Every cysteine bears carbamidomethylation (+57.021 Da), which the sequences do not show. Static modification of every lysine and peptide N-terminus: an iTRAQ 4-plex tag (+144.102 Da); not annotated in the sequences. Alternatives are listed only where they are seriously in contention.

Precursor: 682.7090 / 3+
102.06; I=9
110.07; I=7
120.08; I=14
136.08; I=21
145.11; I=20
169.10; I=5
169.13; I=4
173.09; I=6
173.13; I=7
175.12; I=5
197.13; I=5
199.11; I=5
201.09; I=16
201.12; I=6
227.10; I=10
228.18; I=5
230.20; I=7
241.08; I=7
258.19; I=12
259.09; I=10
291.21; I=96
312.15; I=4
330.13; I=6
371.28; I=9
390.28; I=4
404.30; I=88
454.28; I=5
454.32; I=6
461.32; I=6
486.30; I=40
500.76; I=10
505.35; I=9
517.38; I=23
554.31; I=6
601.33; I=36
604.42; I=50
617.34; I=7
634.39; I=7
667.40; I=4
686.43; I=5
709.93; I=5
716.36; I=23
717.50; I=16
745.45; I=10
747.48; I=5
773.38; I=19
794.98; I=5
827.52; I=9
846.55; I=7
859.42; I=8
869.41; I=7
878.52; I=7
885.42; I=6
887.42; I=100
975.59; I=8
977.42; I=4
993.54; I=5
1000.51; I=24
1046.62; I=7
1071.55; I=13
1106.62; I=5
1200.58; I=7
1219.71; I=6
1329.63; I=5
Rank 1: LLDDN[+0.9840]GNIAEELSILK
P(correct): 0.99
Modifications: deamidation on N5
Chemical formula: C84[13C]6H152N20[15N]2O31
Calculated mass: 2045.1136 Da
Precursor mass error: -4.1 ppm
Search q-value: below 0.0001
Source protein: Selenoprotein F (Selenof, Q9ERR7)
Species: Mus musculus
Residues the ladder does not order: none
Fragment ions: 887.42 b7, 291.21 y1, 404.30 y2, 604.42 y4, 486.30 b3, 601.33 b4, 1000.51 b8, 517.38 y3, 716.36 b5, 145.11 cleaved tag, 773.38 b6, 201.09 AE internal, 717.50 y5, 1071.55 b9, 258.19 b1, 259.09 EE internal, 371.28 b2, 102.06 immonium E, 975.59 y7, 846.55 y6, 230.20 a1, 1200.58 b10, 173.13 LS-CO internal, 241.08 EE-H2O internal, 1046.62 y8, 869.41 b7-H2O, 201.12 LS internal, 330.13 AEE internal, 173.09 AE-CO internal, 1329.63 b11

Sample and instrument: Taxonomy: Mus musculus. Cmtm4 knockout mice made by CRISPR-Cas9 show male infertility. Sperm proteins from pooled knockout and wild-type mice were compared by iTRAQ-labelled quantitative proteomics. Digestion: trypsin. The instrument in this experiment was Q Exactive.